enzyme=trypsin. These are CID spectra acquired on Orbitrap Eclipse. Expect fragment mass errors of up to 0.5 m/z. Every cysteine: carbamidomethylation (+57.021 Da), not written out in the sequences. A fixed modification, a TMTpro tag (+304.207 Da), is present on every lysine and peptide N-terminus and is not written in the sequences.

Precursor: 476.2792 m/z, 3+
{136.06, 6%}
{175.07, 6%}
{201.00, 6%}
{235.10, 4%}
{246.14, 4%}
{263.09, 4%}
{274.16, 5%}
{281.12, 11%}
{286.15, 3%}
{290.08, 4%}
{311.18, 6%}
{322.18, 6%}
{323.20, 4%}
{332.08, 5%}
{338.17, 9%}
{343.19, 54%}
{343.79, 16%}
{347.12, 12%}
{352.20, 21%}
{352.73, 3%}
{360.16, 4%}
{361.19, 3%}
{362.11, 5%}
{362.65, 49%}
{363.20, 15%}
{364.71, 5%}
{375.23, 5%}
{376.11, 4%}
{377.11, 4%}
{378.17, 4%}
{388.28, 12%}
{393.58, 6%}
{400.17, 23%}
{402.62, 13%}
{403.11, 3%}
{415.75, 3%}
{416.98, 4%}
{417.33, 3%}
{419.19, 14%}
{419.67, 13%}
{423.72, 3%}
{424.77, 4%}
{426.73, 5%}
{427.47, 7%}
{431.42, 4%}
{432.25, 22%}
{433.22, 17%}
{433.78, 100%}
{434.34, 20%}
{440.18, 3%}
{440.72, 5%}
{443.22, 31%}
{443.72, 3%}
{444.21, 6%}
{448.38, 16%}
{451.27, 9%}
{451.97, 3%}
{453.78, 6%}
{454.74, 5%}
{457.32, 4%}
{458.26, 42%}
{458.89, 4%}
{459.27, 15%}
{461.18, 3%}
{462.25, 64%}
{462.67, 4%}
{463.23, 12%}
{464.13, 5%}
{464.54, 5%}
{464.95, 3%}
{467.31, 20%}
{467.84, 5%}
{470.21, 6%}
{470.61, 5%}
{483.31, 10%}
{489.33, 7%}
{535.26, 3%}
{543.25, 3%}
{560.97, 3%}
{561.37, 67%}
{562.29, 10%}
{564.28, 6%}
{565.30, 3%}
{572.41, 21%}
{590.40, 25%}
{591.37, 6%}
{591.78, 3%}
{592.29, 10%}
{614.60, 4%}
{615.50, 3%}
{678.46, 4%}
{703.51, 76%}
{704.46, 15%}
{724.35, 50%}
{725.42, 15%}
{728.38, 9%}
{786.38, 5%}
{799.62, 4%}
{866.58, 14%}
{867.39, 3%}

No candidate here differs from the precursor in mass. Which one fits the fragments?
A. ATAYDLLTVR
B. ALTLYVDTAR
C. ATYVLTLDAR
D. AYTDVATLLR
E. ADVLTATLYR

Best fit: B
Looking at matched b and y ions, we get 5 for A, 15 for B, 4 for C, 3 for D and 9 for E.

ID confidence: 99%
Peak assignments: y1+ 175.07, y2+ 246.14, y3+ 347.12, y4+ 462.25, y5+ 561.37, y5++ 281.12, y6+ 724.35, y6++ 362.65, y7++ 419.19, b2+ 489.33, b3+ 590.40, b4+ 703.51, b5+ 866.58, b5++ 433.78, b6++ 483.31, b3-H2O+ 572.41, Y immonium 136.06, y5+ iso1 562.29, b4+ iso1 704.46, y6+ iso1 725.42, b5+ iso1 867.39